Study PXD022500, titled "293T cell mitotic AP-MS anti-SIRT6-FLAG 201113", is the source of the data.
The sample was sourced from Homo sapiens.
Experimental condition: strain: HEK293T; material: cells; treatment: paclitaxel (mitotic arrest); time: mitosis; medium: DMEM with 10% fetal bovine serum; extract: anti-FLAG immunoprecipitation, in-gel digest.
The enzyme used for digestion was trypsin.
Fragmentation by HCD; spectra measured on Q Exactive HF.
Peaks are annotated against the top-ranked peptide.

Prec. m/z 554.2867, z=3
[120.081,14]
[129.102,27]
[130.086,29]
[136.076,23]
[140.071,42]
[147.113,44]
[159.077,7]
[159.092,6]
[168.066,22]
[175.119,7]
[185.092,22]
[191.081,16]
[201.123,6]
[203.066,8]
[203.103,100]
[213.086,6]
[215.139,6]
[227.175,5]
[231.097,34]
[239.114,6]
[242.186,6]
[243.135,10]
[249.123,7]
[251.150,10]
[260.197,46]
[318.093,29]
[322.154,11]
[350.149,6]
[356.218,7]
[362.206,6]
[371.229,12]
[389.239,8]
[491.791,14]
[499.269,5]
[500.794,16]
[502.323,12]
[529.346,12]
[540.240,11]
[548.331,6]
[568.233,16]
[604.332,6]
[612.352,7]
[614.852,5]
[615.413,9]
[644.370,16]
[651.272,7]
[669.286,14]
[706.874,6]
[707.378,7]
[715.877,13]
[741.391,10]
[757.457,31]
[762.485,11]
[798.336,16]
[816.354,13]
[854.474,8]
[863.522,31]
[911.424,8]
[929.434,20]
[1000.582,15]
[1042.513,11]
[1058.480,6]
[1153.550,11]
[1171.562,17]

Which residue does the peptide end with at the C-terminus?
Lysine (K).

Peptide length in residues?
Its length is 14 residues.

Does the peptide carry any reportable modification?
No reportable modification.

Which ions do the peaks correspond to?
{"120.081": "Imm-F", "129.102": "y1-H2O", "130.086": "y1-NH3", "147.113": "y1", "203.066": "int SD", "203.103": "a2", "213.086": "b2-H2O", "215.139": "int LE-CO", "227.175": "int LL", "231.097": "b2", "239.114": "int HT", "242.186": "y2-H2O", "243.135": "int LE", "249.123": "int TF", "251.150": "int LH", "260.197": "y2", "318.093": "int SDD", "356.218": "int LLE", "362.206": "int TFL", "371.229": "y3-H2O", "389.239": "y3", "491.791": "y8-H2O 2+", "499.269": "int LHTF", "500.794": "y8 2+", "502.323": "y4", "548.331": "y9-H2O 2+", "614.852": "y10 2+", "615.413": "y5", "706.874": "y12-H2O 2+", "707.378": "y12-H2O 2+ iso1", "715.877": "y12 2+", "863.522": "y7", "1000.582": "y8"}

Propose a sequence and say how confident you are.
TESDDLHTFLLEIK
Estimated probability: 99%
Competing matches: none in contention

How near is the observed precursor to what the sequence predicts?
+1.6 ppm, based on a calculated m/z of 554.2858.

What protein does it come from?
Nuclear pore complex protein Nup214 (NUP214, P35658), residues 742 to 755.